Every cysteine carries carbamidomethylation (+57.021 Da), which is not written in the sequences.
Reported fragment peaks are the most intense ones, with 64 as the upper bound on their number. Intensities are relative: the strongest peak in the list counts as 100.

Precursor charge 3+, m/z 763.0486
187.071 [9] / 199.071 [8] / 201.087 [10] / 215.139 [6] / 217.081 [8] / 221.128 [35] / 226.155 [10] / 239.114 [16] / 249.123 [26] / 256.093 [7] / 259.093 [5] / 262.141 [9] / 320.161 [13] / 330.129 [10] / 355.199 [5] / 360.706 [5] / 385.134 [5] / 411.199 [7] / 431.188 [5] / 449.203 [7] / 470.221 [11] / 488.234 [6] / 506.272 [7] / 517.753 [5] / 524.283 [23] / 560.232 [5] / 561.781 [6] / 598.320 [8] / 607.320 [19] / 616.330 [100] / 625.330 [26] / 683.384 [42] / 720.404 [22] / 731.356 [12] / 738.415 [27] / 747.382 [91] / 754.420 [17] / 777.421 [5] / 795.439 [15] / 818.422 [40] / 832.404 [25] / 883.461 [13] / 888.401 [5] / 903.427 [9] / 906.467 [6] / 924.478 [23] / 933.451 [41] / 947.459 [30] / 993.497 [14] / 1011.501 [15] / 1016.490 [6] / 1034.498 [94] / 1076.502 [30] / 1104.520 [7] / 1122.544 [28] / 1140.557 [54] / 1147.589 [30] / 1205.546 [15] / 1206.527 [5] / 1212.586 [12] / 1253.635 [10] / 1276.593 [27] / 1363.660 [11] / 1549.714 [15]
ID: HTTAITIGESEITTTDPKEDK
Certainty: firm
Precursor error: +0.6 ppm
Explained intensity: 60%
Bond coverage: 15 of 20
Source protein: Uncharacterized protein (SMACR_07569, A0A8S9A337)
Species: Sordaria macrospora
Precursor neutral mass: 2286.124 Da
Fragment ions: 262.141 y2+ | 616.330 y5+ | 731.356 y6+ | 832.404 y7+ | 933.451 y8+ | 1034.498 y9+ | 517.753 y9++ | 1147.589 y10+ | 1363.660 y12+ | 1549.714 y14+ | 239.114 b2+ | 411.199 b4+ | 524.283 b5+ | 625.330 b6+ | 738.415 b7+ | 795.439 b8+ | 924.478 b9+ | 1011.501 b10+ | 1140.557 b11+ | 1253.635 b12+ | 598.320 y5-H2O+ | 1016.490 y9-H2O+ | 506.272 b5-H2O+ | 607.320 b6-H2O+ | 720.404 b7-H2O+ | 360.706 b7-H2O++ | 777.421 b8-H2O+ | 906.467 b9-H2O+ | 993.497 b10-H2O+ | 1122.544 b11-H2O+ | 187.071 internal GE | 199.071 internal ES-H2O | 215.139 internal IT | 217.081 internal ES | 226.155 internal PK | 355.199 internal PKE | 470.221 internal DPKE
Probably co-isolated: TFAEEEAPSGM[+15.9949]LAR (2+), giving 249.123 b2+ | 320.161 b3+ | 449.203 b4+ | 747.382 y7+ | 818.422 y8+ | 947.459 y9+ | 1076.502 y10+ | 1205.546 y11+

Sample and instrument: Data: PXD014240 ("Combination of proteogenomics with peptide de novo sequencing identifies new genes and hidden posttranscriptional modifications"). Organism: Sordaria macrospora. Recorded for this sample: strain: R19027 (wild type); genotype: wild type; genome: PRJNA391581; material: mycelium; time: 7 days; medium: BMM liquid medium; method: trypsin digestion, pH 8. enzyme=trypsin.